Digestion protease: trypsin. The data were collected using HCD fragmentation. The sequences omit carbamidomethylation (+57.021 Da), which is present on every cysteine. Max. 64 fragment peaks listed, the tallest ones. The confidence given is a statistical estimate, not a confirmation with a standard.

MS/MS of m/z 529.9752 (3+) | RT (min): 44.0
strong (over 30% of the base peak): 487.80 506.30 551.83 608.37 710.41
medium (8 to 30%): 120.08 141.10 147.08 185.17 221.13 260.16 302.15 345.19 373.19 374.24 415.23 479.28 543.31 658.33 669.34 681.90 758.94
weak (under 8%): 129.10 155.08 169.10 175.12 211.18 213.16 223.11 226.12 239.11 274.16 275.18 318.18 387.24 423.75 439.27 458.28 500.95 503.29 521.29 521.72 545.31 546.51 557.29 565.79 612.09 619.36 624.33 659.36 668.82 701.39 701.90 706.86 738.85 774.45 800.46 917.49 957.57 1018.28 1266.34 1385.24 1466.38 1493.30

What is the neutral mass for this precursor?
Using (m/z − 1.00728) × 3, the mass is 1586.904 Da.

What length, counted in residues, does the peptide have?
14 amino acid residues.

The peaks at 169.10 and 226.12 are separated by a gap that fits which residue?
Observed difference: 57.02. Matching residue: glycine (G). Residue mass: 57.02.

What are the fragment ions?
487.80: y8++ | 710.41: y12++ | 551.83: y9++ | 608.37: y10++ | 506.30: y13+++ | 479.28: y8-NH3++ | 302.15: internal PGF | 141.10: a2 | 543.31: y9-NH3++ | 758.94: y13++ | 681.90: y11++ | 120.08: F immonium | 345.19: a4 | 415.23: internal PGFL | 373.19: b4 | 226.12: b3 | 155.08: internal PG | 701.90: y12-NH3++ | 957.57: y8-NH3 | 169.10: b2 | 439.27: y7++ | 175.12: y1 | 318.18: internal GFL

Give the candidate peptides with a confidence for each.
APGFLQPPPLR[Methyl]QPR - 98%